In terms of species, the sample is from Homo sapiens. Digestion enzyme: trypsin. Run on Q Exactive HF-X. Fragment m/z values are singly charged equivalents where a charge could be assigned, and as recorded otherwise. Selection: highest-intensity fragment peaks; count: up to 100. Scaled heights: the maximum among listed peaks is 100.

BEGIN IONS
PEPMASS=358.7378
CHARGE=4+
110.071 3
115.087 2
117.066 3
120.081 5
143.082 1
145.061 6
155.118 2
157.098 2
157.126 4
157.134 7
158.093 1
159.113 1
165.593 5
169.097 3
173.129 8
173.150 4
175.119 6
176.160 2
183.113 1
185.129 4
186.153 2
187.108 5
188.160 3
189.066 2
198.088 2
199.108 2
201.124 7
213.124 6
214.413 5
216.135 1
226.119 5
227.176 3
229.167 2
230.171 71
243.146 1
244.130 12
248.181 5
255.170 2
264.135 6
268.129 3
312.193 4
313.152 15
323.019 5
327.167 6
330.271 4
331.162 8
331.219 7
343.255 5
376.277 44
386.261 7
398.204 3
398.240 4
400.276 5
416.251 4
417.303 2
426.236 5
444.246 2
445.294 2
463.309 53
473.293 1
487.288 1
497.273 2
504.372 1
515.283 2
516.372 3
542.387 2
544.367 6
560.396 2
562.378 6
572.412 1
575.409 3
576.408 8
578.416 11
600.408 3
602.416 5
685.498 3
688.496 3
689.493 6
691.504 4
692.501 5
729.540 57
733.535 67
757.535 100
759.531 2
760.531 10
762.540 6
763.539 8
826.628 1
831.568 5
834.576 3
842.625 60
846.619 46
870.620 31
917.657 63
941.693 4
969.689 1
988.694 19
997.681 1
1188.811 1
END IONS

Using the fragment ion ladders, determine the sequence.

Charge 4+ and m/z 358.7378 put the neutral mass of the precursor at 1430.922 Da.

Series: y; read from: C-terminus; start: water plus a proton (19.018):
y1 376.277: +357.259 = K(+229.16)
y2 733.535: +357.258 = K(+229.16)
y3 846.619: +113.084 = L/I
y4 917.657: +71.038 = A
y5 988.694: +71.037 = A
y7 1188.811: +200.117 = a gap, perhaps L/I + S, or T + V
Last y ion to MH+: 243.12 = a gap, perhaps G + W, or R + S

b-ion ladder, read starting at the N-terminus, from a single proton (1.007):
b2 145.061: +144.054 = a gap, perhaps G + S
b3 244.130: +99.069 = V
b4 331.162: +87.032 = S
b5 444.246: +113.084 = L/I
b6 515.283: +71.037 = A

Result: <gap 144.054>VSLAALK[TMT6plex]K[TMT6plex], incomplete where a mass is shown. L is written for L/I.

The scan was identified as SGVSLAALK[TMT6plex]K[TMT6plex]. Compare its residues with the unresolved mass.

144.054: SG, 144.053 by calculation
Peptide mass: 1430.923 Da (calculated).

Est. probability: 99%
Fragment annotation: y1 at 376.277, y2 at 733.535, y3 at 846.619, y4 at 917.657, y5 at 988.694, y7 at 1188.811, b2 at 145.061, b3 at 244.130, b4 at 331.162, b5 at 444.246, b6 at 515.283, b3-H2O at 226.119, b4-H2O at 313.152, b5-H2O at 426.236, b6-H2O at 497.273, a2 at 117.066, a3 at 216.135, a5 at 416.251, a6 at 487.288, int(ALK[TMT6plex]) at 542.387, tag ion at 230.171